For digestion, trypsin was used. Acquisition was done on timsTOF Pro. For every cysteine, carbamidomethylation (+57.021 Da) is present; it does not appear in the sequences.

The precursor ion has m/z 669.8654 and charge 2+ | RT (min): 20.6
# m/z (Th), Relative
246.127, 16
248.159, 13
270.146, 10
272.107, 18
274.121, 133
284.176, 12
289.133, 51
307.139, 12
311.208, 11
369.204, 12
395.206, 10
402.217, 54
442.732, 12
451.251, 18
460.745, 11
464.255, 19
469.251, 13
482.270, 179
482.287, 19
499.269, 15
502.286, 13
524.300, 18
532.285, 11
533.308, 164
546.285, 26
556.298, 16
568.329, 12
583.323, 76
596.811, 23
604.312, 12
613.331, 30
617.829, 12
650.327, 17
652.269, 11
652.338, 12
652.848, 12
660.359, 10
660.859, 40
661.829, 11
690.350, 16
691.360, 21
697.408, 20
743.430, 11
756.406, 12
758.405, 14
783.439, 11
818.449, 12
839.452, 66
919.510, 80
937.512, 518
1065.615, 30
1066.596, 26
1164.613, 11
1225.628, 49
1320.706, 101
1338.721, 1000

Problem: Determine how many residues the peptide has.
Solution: It contains 12 residues.

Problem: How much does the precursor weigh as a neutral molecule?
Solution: 1337.716 Da, calculated as (m/z − 1.00728) × 2.

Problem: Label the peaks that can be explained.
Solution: 1338.721 is precursor, 937.512 is y9, 482.270 is y4, 533.308 is y10(2+), 274.121 is b2, 919.510 is y9-18, 583.323 is y5, 839.452 is b8-18, 402.217 is b3, 289.133 is int. CK, 1225.628 is y11, 660.859 is precursor-18(2+), 613.331 is y11(2+), 1065.615 is y10, 546.285 is b10(2+), 596.811 is b11(2+), 464.255 is y4-18, 524.300 is y10-18(2+), 246.127 is a2, 556.298 is b5, 499.269 is b4, 248.159 is y2, 469.251 is y9(2+), 604.312 is y11-18(2+), 756.406 is b7, 460.745 is y9-17(2+), 783.439 is y7

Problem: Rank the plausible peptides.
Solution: LCKPGSITPHTK [0.99]